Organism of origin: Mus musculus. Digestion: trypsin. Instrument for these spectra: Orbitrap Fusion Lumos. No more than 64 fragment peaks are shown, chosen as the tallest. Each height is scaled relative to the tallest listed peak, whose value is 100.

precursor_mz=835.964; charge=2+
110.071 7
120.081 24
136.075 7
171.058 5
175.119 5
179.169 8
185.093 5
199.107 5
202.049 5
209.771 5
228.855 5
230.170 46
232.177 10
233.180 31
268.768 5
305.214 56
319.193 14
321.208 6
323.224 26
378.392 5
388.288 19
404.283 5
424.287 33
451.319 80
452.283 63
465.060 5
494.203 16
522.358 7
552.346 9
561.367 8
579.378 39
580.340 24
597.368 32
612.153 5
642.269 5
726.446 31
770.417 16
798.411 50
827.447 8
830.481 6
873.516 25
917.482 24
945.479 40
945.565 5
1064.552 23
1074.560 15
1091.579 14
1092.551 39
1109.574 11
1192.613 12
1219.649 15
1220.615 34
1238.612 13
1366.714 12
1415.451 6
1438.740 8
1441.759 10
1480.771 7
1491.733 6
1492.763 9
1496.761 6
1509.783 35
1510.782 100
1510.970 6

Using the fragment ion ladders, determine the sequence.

The precursor m/z of 835.964 at charge 2+ translates to a neutral mass of 1669.913 Da.

y ladder, starting at 19.018 for water plus a proton, read from the C-terminus:
y1 451.319: +432.301 = K(+304.21)
y2 579.378: +128.059 = Q
y3 726.446: +147.068 = F
y4 873.516: +147.070 = F
y 1091.579: +218.063 = maybe A + M(+15.99), or M + S; order not shown
y 1219.649: +128.070 = Q
Step from the final y ion to the whole peptide (MH+): 451.27 = F with the terminal +304.21

Stepping through the b ions from the N-terminus, beginning from a proton (1.007):
b1 452.283: +451.276 = F with the terminal +304.21
b2 580.340: +128.057 = Q
b 798.411: +218.071 = maybe A + M(+15.99), or M + S; order not shown
b 945.479: +147.068 = F
b 1092.551: +147.072 = F
b 1220.615: +128.064 = Q
Between the last b ion and the whole peptide (MH+ - H2O): 432.30 = K(+304.21)

So far the sequence reads [TMTpro]-FQ[218.071 Da]FFQK[TMTpro], with masses in place of the unread parts.

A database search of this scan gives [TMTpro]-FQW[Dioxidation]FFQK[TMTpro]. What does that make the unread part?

W[Dioxidation] accounts for the 218.071 gap (calc. 218.069).
The peptide's calculated mass is 1669.911 Da.

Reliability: probable
Assignments:
mz,ion
120.081,imm F
305.214,whole tag
424.287,a1
451.319,y1
452.283,b1
494.203,int QW[Dioxidation]F
552.346,a2
561.367,y2-H2O
579.378,y2
580.340,b2
726.446,y3
770.417,a3
798.411,b3
827.447,precursor-NH3 2+
873.516,y4
917.482,a4
945.479,b4
1064.552,a5
1074.560,y5-NH3
1091.579,y5
1092.551,b5
1192.613,a6
1219.649,y6
1220.615,b6